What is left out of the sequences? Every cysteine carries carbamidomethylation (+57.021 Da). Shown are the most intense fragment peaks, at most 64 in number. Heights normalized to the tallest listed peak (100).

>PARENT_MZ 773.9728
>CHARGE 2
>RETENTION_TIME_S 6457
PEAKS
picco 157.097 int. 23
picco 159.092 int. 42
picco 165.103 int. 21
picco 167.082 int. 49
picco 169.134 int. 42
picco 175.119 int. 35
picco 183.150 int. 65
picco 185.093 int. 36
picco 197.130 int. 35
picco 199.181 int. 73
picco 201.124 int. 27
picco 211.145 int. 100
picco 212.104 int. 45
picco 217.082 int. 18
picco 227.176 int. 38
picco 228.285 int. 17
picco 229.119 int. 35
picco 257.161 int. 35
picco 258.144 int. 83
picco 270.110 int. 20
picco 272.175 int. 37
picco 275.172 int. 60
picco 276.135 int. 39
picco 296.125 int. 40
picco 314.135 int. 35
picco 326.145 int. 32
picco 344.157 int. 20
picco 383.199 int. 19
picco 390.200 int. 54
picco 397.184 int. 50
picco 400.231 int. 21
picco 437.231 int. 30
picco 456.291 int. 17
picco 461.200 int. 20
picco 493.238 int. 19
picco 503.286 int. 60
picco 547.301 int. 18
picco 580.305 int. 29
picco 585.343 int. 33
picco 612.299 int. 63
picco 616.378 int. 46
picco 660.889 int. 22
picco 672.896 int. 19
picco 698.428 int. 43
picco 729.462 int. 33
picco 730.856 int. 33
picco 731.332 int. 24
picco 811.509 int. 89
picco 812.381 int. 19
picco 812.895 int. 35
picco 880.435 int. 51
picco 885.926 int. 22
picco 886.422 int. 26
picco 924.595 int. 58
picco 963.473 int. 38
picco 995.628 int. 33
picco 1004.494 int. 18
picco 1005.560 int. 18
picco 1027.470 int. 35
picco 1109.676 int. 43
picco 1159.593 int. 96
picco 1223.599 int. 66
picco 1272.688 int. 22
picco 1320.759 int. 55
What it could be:
* LIPNNAILIEIAPR	99%
Modified residues: none
Calculated mass: 1545.9243 Da
Matched intensity: 27%
Bonds covered: 10 of 13
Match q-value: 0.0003
Neutral mass: 1545.931 Da
Order not fixed by the main ion series: P3-N4, I11-A12
Fragment ions: 175.119 = y1 | 272.175 = y2 | 456.291 = y4 | 585.343 = y5 | 698.428 = y6 | 811.509 = y7 | 924.595 = y8 | 995.628 = y9 | 1109.676 = y10 | 1320.759 = y12 | 660.889 = y12^2 | 227.176 = b2 | 199.181 = a2 | 326.145 = internal PNN | 397.184 = internal PNNA

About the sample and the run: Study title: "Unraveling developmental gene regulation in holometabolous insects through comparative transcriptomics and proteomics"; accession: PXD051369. The material is from Bombyx mori. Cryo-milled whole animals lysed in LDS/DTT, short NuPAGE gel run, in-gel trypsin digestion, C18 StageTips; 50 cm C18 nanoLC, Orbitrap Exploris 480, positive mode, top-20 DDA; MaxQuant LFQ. Conditions of this sample: material: whole animal; time: pupa, day 3 post-pupation; stage: pupa. Enzyme: trypsin. Spectra from Orbitrap Exploris 480, fragmentation method HCD.